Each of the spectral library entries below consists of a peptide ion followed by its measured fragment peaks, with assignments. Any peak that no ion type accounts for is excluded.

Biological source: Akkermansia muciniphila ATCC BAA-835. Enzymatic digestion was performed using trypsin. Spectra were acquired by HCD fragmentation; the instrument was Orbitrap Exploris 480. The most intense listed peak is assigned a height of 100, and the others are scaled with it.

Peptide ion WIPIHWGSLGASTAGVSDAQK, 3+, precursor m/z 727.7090
<peaks>
x=110.071 y=13 <Imm-H>
x=129.102 y=15 <y1-H2O>
x=147.113 y=6 <y1>
x=159.092 y=17 <Imm-W>
x=258.146 y=4 <y2-NH3>
x=272.176 y=100 <a2>
x=275.171 y=4 <y2>
x=300.171 y=29 <b2>
x=346.207 y=8 <y3>
x=348.203 y=12 <int. PIH>
x=461.238 y=5 <y4>
x=534.282 y=6 <int. PIHW>
x=548.268 y=23 <y5>
x=591.302 y=4 <int. PIHWG>
x=647.336 y=10 <y6>
x=678.336 y=6 <int. PIHWGS>
x=704.356 y=46 <y7>
x=775.395 y=27 <y8>
x=836.406 y=15 <y17^2+>
x=876.443 y=13 <y9>
x=932.479 y=7 <y19-H2O^2+>
x=941.479 y=28 <y19^2+>
x=963.473 y=14 <y10>
x=977.496 y=4 <b8>
x=1034.519 y=5 <y11>
x=1091.537 y=13 <y12>
x=1348.669 y=9 <y15>
</peaks>
P(correct): 99%

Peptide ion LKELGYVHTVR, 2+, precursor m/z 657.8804
<peaks>
x=110.071 y=4 <Imm-H>
x=136.076 y=1 <Imm-Y>
x=175.119 y=7 <y1>
x=215.139 y=2 <int. EL-CO>
x=225.160 y=3 <b2-NH3>
x=240.134 y=4 <int. KE-H2O>
x=242.186 y=20 <b2>
x=243.133 y=1 <int. EL>
x=258.144 y=1 <int. KE>
x=274.187 y=3 <y2>
x=353.219 y=6 <b3-H2O>
x=371.229 y=27 <b3>
x=375.235 y=7 <y3>
x=416.229 y=2 <y7^2+>
x=428.252 y=2 <int. KELG>
x=456.318 y=3 <a4>
x=472.769 y=4 <y8^2+>
x=484.312 y=5 <b4>
x=495.270 y=1 <y4-NH3>
x=512.294 y=16 <y4>
x=528.285 y=7 <y9-H2O^2+>
x=537.290 y=9 <y9^2+>
x=541.339 y=2 <b5>
x=592.327 y=2 <y10-H2O^2+>
x=592.827 y=3 <y10-NH3^2+>
x=601.338 y=35 <y10^2+>
x=611.362 y=16 <y5>
x=704.400 y=3 <b6>
x=774.425 y=17 <y6>
x=803.467 y=3 <b7>
x=813.435 y=1 <y7-H2O>
x=814.421 y=2 <y7-NH3>
x=831.447 y=71 <y7>
x=927.513 y=2 <y8-NH3>
x=940.530 y=2 <b8>
x=944.531 y=54 <y8>
x=1041.572 y=1 <b9>
x=1055.563 y=7 <y9-H2O>
x=1073.573 y=100 <y9>
x=1140.643 y=2 <b10>
x=1201.669 y=2 <y10>
</peaks>
P(correct): 99%

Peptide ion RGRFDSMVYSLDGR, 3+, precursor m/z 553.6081
<peaks>
x=104.053 y=9 <Imm-M>
x=120.081 y=5 <Imm-F>
x=136.075 y=20 <Imm-Y>
x=158.092 y=5 <y1-NH3>
x=175.119 y=12 <y1>
x=185.619 y=4 <b3^2+>
x=215.114 y=5 <y2-NH3>
x=232.140 y=92 <y2>
x=308.154 y=5 <b5-NH3^2+>
x=316.666 y=86 <b5^2+>
x=347.167 y=5 <y3>
x=360.184 y=7 <b6^2+>
x=425.705 y=10 <b7^2+>
x=460.252 y=7 <y4>
x=475.236 y=12 <b8^2+>
x=547.283 y=19 <y5>
x=547.601 y=12 <precursor-H2O^3+>
x=547.932 y=22 <precursor-NH3^3+>
x=556.769 y=12 <b9^2+>
x=591.281 y=7 <b10-H2O^2+>
x=600.282 y=16 <b10^2+>
x=615.297 y=5 <b5-NH3>
x=648.317 y=5 <b11-NH3^2+>
x=702.333 y=11 <b6-NH3>
x=705.333 y=5 <b12-H2O^2+>
x=705.831 y=8 <b12-NH3^2+>
x=710.347 y=32 <y6>
x=714.340 y=100 <b12^2+>
x=742.851 y=5 <b13^2+>
x=751.858 y=9 <y13^2+>
x=809.418 y=10 <y7>
x=833.369 y=17 <b7-NH3>
x=932.435 y=9 <b8-NH3>
x=1027.487 y=30 <y9>
</peaks>
P(correct): 99%

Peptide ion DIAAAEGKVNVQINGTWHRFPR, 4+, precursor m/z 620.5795
<peaks>
x=110.071 y=6 <Imm-H>
x=115.086 y=9 <int. AA-CO>
x=120.081 y=3 <Imm-F>
x=143.081 y=14 <int. AA>
x=173.092 y=4 <int. AE-CO>
x=186.124 y=11 <int. GK>
x=201.086 y=4 <int. AE>
x=201.123 y=100 <a2>
x=214.119 y=9 <int. VN>
x=229.118 y=36 <b2>
x=300.155 y=19 <b3>
x=315.167 y=4 <int. EGK>
x=371.191 y=5 <b4>
x=528.776 y=5 <y8^2+>
x=585.802 y=10 <y9^2+>
x=618.008 y=6 <y15^3+>
x=637.015 y=23 <y16^3+>
x=642.341 y=15 <y10^2+>
x=680.031 y=10 <y17^3+>
x=697.859 y=4 <y11-NH3^2+>
x=703.708 y=32 <y18^3+>
x=706.370 y=21 <y11^2+>
x=727.387 y=28 <y19^3+>
x=751.066 y=61 <y20^3+>
x=755.908 y=10 <y12^2+>
x=756.405 y=11 <y12^2+ M+1>
x=804.415 y=3 <y13-NH3^2+>
x=812.926 y=45 <y13^2+>
x=853.950 y=3 <y14-NH3^2+>
x=862.461 y=53 <y14^2+>
x=926.504 y=8 <y15^2+>
x=946.510 y=4 <y16-NH3^2+>
x=955.019 y=32 <y16^2+>
x=1011.024 y=4 <y17-NH3^2+>
x=1019.542 y=10 <y17^2+>
x=1055.068 y=8 <y18^2+>
</peaks>
P(correct): 99%

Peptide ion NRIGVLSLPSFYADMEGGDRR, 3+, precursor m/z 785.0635
<peaks>
x=120.081 y=14 <Imm-F>
x=136.076 y=11 <Imm-Y>
x=166.114 y=100 <y2^2+>
x=175.119 y=16 <y1>
x=254.124 y=10 <b2-NH3>
x=271.152 y=7 <b2>
x=280.649 y=18 <y5^2+>
x=331.220 y=15 <y2>
x=410.690 y=58 <y7^2+>
x=540.326 y=4 <b5>
x=543.261 y=5 <y5-NH3>
x=653.411 y=4 <b6>
x=672.298 y=5 <y6-NH3>
x=681.291 y=4 <int. PSFYAD>
x=722.440 y=6 <b7-H2O>
x=740.446 y=11 <b7>
x=750.834 y=10 <y13^2+>
x=767.412 y=5 <b14^2+>
x=779.069 y=19 <precursor-H2O^3+>
x=779.394 y=38 <precursor-NH3^3+>
x=803.353 y=4 <y7-NH3>
x=820.379 y=4 <y7>
x=853.528 y=27 <b8>
x=907.433 y=9 <y16^2+>
x=918.375 y=6 <y8-NH3>
x=985.477 y=15 <y18^2+>
x=989.414 y=8 <y9-NH3>
x=1037.627 y=6 <b10>
x=1042.019 y=14 <y19^2+>
x=1090.051 y=7 <b20^2+>
x=1152.487 y=4 <y10-NH3>
x=1184.688 y=6 <b11>
x=1533.808 y=15 <b14>
x=2022.969 y=8 <b19>
</peaks>
P(correct): 99%